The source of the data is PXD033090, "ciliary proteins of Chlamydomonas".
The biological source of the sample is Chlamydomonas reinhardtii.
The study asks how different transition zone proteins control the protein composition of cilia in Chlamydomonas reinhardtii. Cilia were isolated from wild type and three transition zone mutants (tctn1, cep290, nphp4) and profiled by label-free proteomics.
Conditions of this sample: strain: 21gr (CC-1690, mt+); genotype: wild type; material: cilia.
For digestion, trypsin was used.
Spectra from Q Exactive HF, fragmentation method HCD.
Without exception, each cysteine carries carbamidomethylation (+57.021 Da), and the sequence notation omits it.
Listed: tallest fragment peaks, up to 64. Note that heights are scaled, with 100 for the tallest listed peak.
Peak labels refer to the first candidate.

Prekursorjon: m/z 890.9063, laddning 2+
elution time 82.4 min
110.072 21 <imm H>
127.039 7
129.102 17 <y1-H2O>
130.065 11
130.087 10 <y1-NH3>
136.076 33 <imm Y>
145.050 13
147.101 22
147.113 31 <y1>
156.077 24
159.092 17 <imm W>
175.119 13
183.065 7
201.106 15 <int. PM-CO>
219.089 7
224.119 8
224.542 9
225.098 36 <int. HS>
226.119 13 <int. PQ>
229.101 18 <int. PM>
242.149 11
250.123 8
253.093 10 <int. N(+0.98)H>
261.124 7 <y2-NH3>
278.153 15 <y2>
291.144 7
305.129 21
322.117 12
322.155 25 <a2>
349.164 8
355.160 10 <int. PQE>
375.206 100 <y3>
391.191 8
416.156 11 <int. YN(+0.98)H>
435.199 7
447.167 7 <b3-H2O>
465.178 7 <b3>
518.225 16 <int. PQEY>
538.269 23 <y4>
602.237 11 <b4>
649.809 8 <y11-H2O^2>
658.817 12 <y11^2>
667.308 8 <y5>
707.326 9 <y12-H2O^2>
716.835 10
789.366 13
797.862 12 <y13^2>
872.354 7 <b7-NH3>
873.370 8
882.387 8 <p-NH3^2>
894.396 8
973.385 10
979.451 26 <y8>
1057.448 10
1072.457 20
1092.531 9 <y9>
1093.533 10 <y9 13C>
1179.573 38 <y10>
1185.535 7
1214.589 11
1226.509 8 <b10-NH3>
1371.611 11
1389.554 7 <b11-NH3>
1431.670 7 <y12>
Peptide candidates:
1. WYN(+0.98)HSLSPQEYPMK [confident, 99%]
Mods: deamidation on N3
Elemental formula: C82H113N19O24S
Explained intensity: 67%
Backbone bonds with an ion: 11 of 13
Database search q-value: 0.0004
Species: Chlamydomonas reinhardtii
Order taken from the database: S7-Q9